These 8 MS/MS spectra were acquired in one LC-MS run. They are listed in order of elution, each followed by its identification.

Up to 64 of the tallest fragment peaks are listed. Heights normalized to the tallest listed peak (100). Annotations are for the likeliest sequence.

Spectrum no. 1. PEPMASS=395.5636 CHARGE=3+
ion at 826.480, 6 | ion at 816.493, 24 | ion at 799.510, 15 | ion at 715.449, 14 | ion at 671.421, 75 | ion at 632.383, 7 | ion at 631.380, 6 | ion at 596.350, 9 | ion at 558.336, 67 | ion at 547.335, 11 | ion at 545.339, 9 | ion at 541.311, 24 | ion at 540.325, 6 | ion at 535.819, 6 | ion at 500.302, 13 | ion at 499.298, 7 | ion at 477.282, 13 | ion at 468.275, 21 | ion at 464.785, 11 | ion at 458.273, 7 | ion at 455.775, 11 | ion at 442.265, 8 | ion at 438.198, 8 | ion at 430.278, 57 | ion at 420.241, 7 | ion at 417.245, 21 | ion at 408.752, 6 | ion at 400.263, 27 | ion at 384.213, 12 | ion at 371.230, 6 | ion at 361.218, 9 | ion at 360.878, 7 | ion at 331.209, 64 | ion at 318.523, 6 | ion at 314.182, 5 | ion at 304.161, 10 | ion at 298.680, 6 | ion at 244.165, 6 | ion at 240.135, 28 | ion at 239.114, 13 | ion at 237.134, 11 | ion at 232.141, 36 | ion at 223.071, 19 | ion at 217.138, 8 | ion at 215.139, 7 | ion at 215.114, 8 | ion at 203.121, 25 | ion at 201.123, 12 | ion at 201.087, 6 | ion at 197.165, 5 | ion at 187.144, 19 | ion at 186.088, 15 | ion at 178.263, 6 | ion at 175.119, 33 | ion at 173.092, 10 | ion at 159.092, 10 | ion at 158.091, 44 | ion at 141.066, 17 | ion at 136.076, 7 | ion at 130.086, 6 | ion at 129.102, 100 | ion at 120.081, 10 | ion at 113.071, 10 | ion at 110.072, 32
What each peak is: y1 +R = 175.119, y2 +G = 232.141, y3 +V = 331.209, y4 +V = 430.278, y5 +Q = 558.336, y6 +L = 671.421, y7 +K = 799.510, y7++ = 400.263, y8++ +E = 464.785, y9++ +A = 500.302, y10++ +A = 535.819, b2 +NA = 186.088, y2-NH3 = 215.114, y5-NH3 = 541.311, y8-H2O++ = 455.775, b3-H2O = 239.114, b9-H2O++ = 468.275, a2 = 158.091, int AE-CO = 173.092, int AE = 201.087, int EKL = 371.230, int AEKL = 442.265
Proposed peptide: NAAEKLQVVGR (0.99)
Monoisotopic mass: 1183.6673 Da
Probable second peptide in the scan: MVHTGLKLER (3+), giving y2 = 304.161, y3 = 417.245, y4 = 545.339, y6 = 715.449, y7 = 816.493

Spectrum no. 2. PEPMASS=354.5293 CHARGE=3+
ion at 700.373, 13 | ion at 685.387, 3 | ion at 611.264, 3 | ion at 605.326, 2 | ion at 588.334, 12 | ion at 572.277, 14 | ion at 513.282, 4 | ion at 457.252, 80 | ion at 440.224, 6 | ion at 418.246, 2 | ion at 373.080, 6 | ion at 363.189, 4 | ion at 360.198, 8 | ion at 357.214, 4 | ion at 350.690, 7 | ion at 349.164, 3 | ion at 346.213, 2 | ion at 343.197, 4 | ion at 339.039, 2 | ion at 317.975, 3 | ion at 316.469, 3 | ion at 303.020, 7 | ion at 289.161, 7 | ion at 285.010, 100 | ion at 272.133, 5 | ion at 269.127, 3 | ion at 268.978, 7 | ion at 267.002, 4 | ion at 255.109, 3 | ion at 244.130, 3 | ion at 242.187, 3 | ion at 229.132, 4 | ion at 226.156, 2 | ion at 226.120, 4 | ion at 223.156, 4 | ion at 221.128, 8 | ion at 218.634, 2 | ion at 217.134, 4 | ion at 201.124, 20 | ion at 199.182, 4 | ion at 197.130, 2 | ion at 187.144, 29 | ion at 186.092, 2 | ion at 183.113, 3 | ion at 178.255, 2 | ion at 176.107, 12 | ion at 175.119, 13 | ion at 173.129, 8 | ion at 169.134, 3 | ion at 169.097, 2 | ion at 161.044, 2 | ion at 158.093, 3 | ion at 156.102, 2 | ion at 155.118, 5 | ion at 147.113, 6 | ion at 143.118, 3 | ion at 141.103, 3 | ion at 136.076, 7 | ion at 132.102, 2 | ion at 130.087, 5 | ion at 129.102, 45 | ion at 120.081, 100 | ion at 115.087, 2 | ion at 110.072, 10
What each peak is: y1 +R = 175.119, y2 +N = 289.161, y3 +A = 360.198, y4 +P = 457.252, y4++ = 229.132, y5 +D = 572.277, y6 +K = 700.373, y6++ = 350.690, b5 = 605.326, y1-NH3 = 158.093, y2-NH3 = 272.133, y4-NH3 = 440.224, a2 = 221.128, int PA-CO = 141.103, int PA = 169.097, int IK = 242.187, int KD = 244.130, int IKD = 357.214, immonium F = 120.081
Proposed peptide: FTIKDPANR (0.99)
Monoisotopic mass: 1060.5665 Da

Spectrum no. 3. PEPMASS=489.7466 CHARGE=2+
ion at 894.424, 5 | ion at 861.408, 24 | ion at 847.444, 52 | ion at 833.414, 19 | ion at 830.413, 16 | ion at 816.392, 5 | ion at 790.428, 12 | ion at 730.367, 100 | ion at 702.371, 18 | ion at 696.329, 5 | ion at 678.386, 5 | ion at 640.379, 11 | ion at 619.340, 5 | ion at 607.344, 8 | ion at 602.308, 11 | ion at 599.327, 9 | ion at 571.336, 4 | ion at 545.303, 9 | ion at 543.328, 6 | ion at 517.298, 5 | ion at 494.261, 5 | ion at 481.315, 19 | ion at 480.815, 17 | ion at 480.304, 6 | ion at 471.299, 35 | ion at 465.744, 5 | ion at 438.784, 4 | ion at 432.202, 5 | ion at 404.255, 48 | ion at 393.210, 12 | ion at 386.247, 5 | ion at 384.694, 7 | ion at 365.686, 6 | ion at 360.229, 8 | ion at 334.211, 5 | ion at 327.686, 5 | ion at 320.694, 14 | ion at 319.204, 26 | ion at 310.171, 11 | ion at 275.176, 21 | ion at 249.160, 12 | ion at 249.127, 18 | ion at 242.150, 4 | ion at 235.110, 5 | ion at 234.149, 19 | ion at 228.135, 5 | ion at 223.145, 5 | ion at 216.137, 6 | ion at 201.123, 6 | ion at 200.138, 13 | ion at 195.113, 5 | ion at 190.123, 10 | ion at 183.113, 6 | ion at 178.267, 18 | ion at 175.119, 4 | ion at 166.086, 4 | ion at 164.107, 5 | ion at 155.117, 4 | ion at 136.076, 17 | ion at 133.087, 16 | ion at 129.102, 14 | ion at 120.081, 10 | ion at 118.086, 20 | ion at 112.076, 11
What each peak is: y1 +V = 118.086, y2 +M = 249.127, y7 = 790.428, y8 +G = 847.444, b4 = 432.202, b6 +LG = 602.308, b7 +Q = 730.367, b7++ = 365.686, b8 +M = 861.408, y8-NH3 = 830.413, a7 = 702.371, a8 = 833.414
Proposed peptide: MGSRLGQMV (0.99)
Monoisotopic mass: 977.4787 Da

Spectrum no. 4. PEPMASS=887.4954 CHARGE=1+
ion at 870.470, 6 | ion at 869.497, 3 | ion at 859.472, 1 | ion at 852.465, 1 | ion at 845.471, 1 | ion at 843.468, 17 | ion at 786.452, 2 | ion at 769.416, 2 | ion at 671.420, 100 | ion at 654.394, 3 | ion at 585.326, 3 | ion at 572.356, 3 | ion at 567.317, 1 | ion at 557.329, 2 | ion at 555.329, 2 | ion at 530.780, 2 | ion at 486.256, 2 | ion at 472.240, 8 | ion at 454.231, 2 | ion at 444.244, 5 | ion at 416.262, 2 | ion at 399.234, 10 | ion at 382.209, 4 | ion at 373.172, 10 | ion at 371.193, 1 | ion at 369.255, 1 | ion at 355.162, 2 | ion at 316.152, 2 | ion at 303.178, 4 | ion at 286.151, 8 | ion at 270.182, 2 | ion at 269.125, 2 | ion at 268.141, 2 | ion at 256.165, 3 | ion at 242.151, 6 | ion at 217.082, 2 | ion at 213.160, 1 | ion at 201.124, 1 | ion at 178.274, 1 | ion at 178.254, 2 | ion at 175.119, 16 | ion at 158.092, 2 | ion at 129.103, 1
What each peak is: y1 +R = 175.119, y2 +Q = 303.178, y3 +L = 416.262, y5 +GV = 572.356, y6 +V = 671.420, y7 +D = 786.452, b2 +TD = 217.082, b3 +V = 316.152, b4 +G = 373.172, b5 +V = 472.240, b6 +L = 585.326, y5-NH3 = 555.329, y6-NH3 = 654.394, y7-NH3 = 769.416, b4-H2O = 355.162, b5-H2O = 454.231, b6-H2O = 567.317, a5 = 444.244, a6 = 557.329, precursor-NH3 = 870.470, int VL = 213.160, int LQ = 242.151, int VGV = 256.165, int GVL = 270.182, int DVGV = 371.193
Proposed peptide: TDVGVLQR (0.99)
Monoisotopic mass: 886.4872 Da

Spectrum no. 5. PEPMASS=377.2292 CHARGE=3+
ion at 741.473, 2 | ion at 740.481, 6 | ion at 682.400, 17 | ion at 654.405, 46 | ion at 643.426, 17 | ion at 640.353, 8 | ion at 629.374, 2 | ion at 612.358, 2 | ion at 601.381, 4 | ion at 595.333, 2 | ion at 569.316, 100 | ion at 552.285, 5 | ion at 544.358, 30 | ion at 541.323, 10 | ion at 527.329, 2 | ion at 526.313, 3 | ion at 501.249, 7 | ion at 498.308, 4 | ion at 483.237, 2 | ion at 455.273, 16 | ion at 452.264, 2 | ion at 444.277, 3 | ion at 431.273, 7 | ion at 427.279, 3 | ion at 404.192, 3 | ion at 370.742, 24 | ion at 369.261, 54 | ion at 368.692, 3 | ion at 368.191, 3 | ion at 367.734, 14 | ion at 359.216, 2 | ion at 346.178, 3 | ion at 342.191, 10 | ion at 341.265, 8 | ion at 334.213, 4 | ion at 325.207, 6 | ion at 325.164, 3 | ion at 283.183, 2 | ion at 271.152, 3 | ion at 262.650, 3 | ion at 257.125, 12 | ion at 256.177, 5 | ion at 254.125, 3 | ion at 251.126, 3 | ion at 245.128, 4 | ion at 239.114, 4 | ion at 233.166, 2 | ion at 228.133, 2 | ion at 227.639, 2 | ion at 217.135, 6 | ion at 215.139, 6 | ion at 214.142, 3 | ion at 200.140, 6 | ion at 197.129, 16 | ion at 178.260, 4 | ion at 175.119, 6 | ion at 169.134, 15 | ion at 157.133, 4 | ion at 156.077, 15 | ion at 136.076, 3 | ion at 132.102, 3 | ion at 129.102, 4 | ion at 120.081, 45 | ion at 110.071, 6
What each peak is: y1 +R = 175.119, y3 +QK = 431.273, y4 +L = 544.358, y5 +V = 643.426, y6 +P = 740.481, y6++ = 370.742, y7++ +F = 444.277, y8+++ +L = 334.213, y4-NH3 = 527.329, a2 = 215.139, immonium F = 120.081
Proposed peptide: ELFPVLQKR (0.99)
Monoisotopic mass: 1128.6655 Da

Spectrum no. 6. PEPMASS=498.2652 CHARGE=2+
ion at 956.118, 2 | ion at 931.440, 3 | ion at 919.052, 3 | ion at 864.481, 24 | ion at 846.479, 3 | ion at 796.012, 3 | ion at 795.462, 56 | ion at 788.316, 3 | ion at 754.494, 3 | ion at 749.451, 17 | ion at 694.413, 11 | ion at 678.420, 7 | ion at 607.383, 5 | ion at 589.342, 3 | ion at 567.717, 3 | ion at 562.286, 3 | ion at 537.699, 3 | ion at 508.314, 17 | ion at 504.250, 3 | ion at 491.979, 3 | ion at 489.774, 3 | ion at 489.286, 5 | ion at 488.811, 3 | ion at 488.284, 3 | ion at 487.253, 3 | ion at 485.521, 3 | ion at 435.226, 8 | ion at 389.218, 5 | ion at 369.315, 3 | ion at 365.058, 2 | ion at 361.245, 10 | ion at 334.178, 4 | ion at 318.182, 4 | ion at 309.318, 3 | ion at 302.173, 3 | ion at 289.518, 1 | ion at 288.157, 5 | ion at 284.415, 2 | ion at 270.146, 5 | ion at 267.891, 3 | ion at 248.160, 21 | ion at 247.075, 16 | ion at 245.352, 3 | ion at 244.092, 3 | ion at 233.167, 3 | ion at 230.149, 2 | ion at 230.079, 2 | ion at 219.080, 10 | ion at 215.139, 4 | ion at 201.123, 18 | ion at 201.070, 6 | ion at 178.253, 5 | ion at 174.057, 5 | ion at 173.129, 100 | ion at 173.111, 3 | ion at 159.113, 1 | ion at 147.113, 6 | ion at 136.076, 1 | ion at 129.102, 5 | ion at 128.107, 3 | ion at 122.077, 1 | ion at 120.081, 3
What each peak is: y1 +K = 147.113, y2 +T = 248.160, y3 +I = 361.245, y4 +F = 508.314, y6 +GI = 678.420, y7 +A = 749.451, y8 +D = 864.481, b2 +MD = 247.075, y1-H2O = 129.102, y2-H2O = 230.149, y8-H2O = 846.479, a2 = 219.080, int DAG = 244.092, int GIF = 318.182, int AGIF = 389.218, immonium F = 120.081
Proposed peptide: MDAGIFITK (0.99)
Monoisotopic mass: 994.5158 Da

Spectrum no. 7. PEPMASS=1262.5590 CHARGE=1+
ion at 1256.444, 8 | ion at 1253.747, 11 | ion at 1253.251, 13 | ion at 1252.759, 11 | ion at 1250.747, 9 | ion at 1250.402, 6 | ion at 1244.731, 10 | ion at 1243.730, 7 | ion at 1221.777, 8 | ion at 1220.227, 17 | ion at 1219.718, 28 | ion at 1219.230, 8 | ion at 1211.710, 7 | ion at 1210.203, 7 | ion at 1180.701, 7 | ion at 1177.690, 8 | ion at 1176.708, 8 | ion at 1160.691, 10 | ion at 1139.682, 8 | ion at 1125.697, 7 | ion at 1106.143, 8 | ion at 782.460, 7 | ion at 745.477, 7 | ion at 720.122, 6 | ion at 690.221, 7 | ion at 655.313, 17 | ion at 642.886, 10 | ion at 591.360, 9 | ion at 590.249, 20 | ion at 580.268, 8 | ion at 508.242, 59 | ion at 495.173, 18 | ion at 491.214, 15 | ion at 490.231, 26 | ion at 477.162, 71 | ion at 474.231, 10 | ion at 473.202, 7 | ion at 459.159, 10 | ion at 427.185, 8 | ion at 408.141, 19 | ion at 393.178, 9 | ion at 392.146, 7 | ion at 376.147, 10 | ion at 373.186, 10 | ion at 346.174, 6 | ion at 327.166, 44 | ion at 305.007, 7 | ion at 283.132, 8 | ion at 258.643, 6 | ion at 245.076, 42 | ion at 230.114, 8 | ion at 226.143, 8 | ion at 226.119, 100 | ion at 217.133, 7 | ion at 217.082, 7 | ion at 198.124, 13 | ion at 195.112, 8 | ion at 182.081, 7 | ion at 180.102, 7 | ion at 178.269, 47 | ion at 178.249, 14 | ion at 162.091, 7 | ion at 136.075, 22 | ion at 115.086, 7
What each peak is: y1 +Y = 182.081, y2 +T = 283.132, y4 +PQ = 508.242, y5 +F = 655.313, b2 +DE = 245.076, b3 +Y = 408.141, b4 +S = 495.173, y3-H2O = 393.178, y4-H2O = 490.231, b5-H2O = 590.249, a2 = 217.082, int PQT = 327.166, int FPQ = 373.186, immonium Y = 136.075
Proposed peptide: DEYSIFPQTY (0.99)
Monoisotopic mass: 1261.5503 Da

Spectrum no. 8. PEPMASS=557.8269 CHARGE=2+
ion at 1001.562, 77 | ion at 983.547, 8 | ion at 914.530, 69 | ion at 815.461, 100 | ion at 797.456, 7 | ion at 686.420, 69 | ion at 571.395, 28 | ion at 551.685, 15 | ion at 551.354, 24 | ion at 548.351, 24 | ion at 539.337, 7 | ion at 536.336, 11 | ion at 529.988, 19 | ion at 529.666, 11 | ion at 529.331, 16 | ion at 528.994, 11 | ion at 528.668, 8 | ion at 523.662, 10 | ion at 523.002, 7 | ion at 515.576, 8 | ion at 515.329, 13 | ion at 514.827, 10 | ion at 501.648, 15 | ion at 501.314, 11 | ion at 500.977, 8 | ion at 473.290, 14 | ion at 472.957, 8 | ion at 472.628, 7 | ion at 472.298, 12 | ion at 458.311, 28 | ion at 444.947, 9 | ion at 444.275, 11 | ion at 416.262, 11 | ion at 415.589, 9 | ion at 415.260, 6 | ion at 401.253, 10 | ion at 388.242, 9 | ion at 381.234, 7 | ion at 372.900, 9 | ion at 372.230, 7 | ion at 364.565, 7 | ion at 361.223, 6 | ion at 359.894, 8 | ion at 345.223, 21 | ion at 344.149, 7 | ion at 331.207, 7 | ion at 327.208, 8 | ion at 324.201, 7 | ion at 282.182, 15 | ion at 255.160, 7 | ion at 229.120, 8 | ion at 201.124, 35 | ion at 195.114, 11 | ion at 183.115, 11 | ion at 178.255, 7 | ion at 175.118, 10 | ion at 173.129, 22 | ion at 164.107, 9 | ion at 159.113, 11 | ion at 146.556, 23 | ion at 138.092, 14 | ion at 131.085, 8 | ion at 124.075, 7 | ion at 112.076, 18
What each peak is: y1 +R = 175.118, y3 +AV = 345.223, y4 +L = 458.311, y5 +I = 571.395, y6 +D = 686.420, y7 +E = 815.461, y8 +V = 914.530, y9 +S = 1001.562, b2 +LS = 201.124, y7-H2O = 797.456, y9-H2O = 983.547, b2-H2O = 183.115, b3-H2O = 282.182, a2 = 173.129, int VE = 229.120
Proposed peptide: LSVEDILAVR (0.99)
Monoisotopic mass: 1113.6394 Da

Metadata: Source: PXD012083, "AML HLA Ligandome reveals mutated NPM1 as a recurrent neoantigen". The origin of the sample is Homo sapiens. The study profiles HLA class I and class II (HLA-DR) ligandomes of primary acute myeloid leukemia tumor samples and two AML cell lines to look for endogenous neoantigens from recurrent shared mutations such as NPM1. Thirteen patient PBMC samples were each measured three times with complementary acquisition methods on an Orbitrap Elite, and the cell lines were measured on a Fusion Lumos. Experimental condition: clinical group: acute myeloid leukemia; extract: HLA-bound peptides (immunoprecipitation). No protease was added before measurement. Spectra were acquired by HCD fragmentation.